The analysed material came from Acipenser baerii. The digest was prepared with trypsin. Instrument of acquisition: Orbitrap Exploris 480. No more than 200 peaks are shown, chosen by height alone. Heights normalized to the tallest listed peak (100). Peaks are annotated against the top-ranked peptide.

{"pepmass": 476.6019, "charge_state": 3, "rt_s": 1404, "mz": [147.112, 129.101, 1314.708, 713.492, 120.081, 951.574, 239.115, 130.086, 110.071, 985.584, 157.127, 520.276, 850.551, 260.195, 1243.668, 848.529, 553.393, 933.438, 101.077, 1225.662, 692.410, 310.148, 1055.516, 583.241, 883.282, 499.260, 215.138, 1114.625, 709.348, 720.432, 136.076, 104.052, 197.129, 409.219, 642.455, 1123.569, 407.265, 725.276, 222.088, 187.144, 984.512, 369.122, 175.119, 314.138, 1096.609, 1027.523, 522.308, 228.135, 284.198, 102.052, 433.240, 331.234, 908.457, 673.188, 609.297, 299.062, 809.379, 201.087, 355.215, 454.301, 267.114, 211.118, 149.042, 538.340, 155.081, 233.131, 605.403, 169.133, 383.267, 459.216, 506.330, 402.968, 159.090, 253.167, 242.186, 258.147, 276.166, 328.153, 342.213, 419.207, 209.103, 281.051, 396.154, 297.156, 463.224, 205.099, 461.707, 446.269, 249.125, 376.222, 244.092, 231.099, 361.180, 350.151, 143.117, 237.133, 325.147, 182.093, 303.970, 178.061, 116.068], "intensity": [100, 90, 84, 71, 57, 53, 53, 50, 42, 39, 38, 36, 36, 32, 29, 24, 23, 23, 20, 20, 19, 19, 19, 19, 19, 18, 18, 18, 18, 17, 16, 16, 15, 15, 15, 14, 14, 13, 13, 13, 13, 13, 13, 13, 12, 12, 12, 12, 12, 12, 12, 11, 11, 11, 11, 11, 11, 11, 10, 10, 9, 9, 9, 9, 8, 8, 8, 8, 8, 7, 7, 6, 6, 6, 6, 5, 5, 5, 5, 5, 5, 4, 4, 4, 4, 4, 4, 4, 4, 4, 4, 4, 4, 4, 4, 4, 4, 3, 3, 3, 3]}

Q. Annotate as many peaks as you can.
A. 110.071 is imm H, 120.081 is imm F, 129.101 is y1-H2O, 130.086 is y1-NH3, 147.112 is y1, 242.186 is y2-H2O, 260.195 is y2, 396.154 is EEH internal, 407.265 is y3, 506.330 is y4, 605.403 is y5, 720.432 is y6, 848.529 is y7, 985.584 is y8, 1096.609 is y9-H2O, 1114.625 is y9, 1225.662 is y10-H2O, 1243.668 is y10, 1314.708 is y11

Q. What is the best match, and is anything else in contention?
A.
- LAEEHKDVVFLK, 0.99
Probably co-isolated: THAVLVALK/2 at m/z 476.30, with 239.115 is b2, 310.148 is b3, 331.234 is y3, 409.219 is b4, 642.455 is y6, 692.410 is b7, 713.492 is y7, 850.551 is y8